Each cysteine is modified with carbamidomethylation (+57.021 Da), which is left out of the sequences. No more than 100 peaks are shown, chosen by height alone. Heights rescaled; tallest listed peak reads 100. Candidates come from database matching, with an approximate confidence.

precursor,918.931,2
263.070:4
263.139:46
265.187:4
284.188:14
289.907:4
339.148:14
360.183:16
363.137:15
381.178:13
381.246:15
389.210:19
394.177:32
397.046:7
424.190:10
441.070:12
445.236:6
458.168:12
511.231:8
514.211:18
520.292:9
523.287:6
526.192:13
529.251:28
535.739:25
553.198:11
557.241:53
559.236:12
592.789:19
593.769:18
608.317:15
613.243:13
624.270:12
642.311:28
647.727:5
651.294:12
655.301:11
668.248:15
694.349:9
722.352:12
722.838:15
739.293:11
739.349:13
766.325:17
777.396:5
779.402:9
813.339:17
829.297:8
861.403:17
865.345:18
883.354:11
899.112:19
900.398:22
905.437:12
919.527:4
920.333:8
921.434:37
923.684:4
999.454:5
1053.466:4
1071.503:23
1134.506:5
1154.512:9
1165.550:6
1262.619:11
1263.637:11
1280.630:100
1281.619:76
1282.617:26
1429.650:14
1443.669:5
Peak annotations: [(813.339, "y7"), (900.398, "y8"), (999.454, "y9"), (535.739, "y10++"), (1280.630, "y12"), (1443.669, "y13"), (722.352, "y13++"), (263.139, "b2"), (394.177, "b3"), (557.241, "b4"), (624.270, "y5-NH3"), (739.293, "y6-NH3"), (883.354, "y8-NH3"), (1053.466, "y10-NH3"), (1165.550, "y11-H2O"), (1262.619, "y12-H2O"), (722.838, "b13-H2O++"), (529.251, "a4"), (381.246, "internal-PIAV")]
Best match: YVMYPIAVSGDHENNK
Confidence in the match: fairly confident, 90%
Modified residues: none | Formula: C81H121N21O26S | Monoisotopic mass: 1835.8512 Da | Share of listed intensity explained: 38% | Bonds covered: 7 of 15 | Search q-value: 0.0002 | From protein: Disintegrin and metalloproteinase domain-containing protein 17 (ADAM17, P78536) | Taxon: Homo sapiens | Order not shown by the fragments: Y1-V2, P5-I6, G10-K16

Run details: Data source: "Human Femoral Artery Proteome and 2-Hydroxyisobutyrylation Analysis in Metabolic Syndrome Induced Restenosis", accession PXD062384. The sample originates from Homo sapiens. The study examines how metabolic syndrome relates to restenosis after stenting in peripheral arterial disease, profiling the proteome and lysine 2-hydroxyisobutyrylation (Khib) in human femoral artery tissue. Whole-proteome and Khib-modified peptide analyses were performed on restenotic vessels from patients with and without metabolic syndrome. Tissue ground in liquid nitrogen, lysed in Triton X-100 buffer with protease inhibitors, acetone precipitated, trypsin digested, reduced and alkylated, desalted on Strata X SPE; Khib peptide enrichment for the modification analysis; timsTOF Pro LC-MS/MS. The protease here was trypsin. Mass spectrometer used: timsTOF Pro. Fragments with a clear isotope pattern were recalculated as singly charged ions.